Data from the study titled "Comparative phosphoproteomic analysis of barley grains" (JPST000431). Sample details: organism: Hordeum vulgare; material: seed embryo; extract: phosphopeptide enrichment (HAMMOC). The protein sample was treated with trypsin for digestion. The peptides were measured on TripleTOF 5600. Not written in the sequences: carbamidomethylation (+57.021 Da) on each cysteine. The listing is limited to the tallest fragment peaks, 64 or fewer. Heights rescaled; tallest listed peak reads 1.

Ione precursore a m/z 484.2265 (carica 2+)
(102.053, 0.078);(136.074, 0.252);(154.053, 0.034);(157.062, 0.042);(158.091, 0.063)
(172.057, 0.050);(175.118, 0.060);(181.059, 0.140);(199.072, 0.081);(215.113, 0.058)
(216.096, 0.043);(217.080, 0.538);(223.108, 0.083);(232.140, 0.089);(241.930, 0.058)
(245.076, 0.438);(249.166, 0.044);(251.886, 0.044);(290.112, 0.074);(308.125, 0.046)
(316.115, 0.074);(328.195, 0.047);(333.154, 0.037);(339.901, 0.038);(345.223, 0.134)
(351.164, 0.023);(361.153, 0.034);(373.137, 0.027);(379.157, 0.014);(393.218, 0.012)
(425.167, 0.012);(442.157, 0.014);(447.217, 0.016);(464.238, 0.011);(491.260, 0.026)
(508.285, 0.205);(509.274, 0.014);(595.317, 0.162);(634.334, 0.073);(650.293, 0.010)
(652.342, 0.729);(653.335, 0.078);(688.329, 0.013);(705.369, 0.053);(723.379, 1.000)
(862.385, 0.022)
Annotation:
- y1, 175.118
- y2, 232.140
- y3, 345.223
- y4, 508.285
- y5, 595.317
- y6, 652.342
- y7, 723.379
- b2, 245.076
- b3, 316.115
- b4, 373.137
- y1-NH3, 158.091
- y2-NH3, 215.113
- y3-NH3, 328.195
- y4-NH3, 491.260
- y6-H2O, 634.334
- y7-H2O, 705.369
- b5-H2O, 442.157
- a2, 217.080
- AGS internal, 216.096
- GSY-H2O internal, 290.112
- GSY internal, 308.125
- imm E, 102.053
- imm Y, 136.074
Best match: DEAGSYLGR (firm, 99%)
Modifications: none
Molecular formula: C40H62N12O16
Matched intensity: 82%
Backbone bonds with an ion: 7 of 8
Residues whose order the peaks leave open: D1-E2